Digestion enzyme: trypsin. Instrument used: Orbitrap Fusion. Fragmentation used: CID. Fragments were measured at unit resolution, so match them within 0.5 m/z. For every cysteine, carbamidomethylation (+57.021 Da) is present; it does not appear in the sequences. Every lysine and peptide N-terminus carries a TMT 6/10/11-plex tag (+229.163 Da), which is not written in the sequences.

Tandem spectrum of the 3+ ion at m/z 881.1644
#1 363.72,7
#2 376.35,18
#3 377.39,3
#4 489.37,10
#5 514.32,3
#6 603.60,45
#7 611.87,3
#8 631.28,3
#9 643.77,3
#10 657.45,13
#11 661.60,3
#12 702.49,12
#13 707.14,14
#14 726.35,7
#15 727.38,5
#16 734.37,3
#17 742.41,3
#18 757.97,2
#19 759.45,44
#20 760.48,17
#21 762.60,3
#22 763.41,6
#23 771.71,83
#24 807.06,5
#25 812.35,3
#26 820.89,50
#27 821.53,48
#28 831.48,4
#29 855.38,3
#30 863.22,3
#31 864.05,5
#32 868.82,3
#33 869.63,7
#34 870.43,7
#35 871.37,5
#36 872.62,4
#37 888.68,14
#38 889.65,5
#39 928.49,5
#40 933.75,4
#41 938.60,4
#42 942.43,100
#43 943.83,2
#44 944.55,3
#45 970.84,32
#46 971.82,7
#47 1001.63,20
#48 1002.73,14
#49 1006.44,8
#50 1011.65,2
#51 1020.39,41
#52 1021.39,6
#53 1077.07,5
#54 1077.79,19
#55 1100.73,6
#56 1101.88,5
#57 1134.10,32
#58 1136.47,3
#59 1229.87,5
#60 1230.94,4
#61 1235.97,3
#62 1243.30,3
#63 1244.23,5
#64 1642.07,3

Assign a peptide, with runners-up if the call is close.
RQPDLVNTCVEVLEGVNIK (confidence 0.99)

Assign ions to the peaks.
363.72 b4(2+) | 376.35 y1 | 377.39 y1 M+1 | 489.37 y2 | 514.32 b2 | 603.60 y3 | 657.45 b9(2+) | 702.49 y4 | 707.14 b10(2+) | 726.35 b4 | 742.41 y5-17 | 759.45 y5 | 760.48 y5 M+1 | 771.71 b11(2+) | 820.89 b12(2+) | 888.68 y6 | 889.65 y6 M+1 | 938.60 b6 | 942.43 b14(2+) | 970.84 b15(2+) | 1001.63 y7 | 1002.73 y7 M+1 | 1020.39 b16(2+) | 1077.07 b17(2+) | 1100.73 y8 | 1101.88 y8 M+1 | 1134.10 b18(2+) | 1229.87 y9 | 1230.94 y9 M+1

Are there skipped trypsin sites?
Yes; the enzyme missed 1, after R1.

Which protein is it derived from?
arginine--tRNA ligase (PAPYR_3916, A0ABQ8UKX4), residues 267 to 285.

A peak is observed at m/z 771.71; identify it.
m/z 771.71 is assigned as b11(2+), that is, the first 11 residues (RQPDLVNTCVE), charge 2+.